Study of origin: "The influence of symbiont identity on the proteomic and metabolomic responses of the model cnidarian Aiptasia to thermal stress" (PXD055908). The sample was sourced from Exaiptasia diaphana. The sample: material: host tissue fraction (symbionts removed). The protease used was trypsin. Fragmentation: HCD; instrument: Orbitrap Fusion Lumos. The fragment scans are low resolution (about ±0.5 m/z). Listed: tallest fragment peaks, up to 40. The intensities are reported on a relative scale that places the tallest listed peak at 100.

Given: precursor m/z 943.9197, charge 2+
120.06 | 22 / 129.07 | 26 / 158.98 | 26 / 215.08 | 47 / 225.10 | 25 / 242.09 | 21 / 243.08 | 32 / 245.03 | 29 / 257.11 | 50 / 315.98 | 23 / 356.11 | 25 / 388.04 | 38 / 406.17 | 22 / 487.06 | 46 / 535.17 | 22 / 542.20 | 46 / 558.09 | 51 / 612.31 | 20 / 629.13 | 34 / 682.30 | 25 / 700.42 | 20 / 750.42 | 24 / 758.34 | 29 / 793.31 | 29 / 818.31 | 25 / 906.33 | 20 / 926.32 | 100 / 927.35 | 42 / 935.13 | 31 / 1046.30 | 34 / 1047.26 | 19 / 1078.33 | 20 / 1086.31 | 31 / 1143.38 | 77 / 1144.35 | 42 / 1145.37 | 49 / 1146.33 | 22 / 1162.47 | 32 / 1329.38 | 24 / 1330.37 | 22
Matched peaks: y4 406.17; y5 535.17; y6 682.30; y8 926.32; y9 1086.31; y10 1143.38; y11 1329.38; b2 243.08; b5 558.09; y1-H2O 129.07; b2-H2O 225.10; a2 215.08; precursor-H2O++ 935.13; imm(F) 120.06; imm(W) 158.98; y8 iso1 927.35; y10 iso1 1144.35; y11 iso1 1330.37
Call: ELADEWGC(cam)PFFETSAK
Confidence: very high
Modified residues: carbamidomethylation on C8 | Molecular formula: C85H119N19O28S | Precursor mass error: +3.0 ppm | Intensity explained: 50% | Backbone bonds with an ion: 8 of 15 | Protein: small monomeric GTPase (A0A913XQX9) | Organism: Exaiptasia diaphana | Measured neutral mass: 1885.825 Da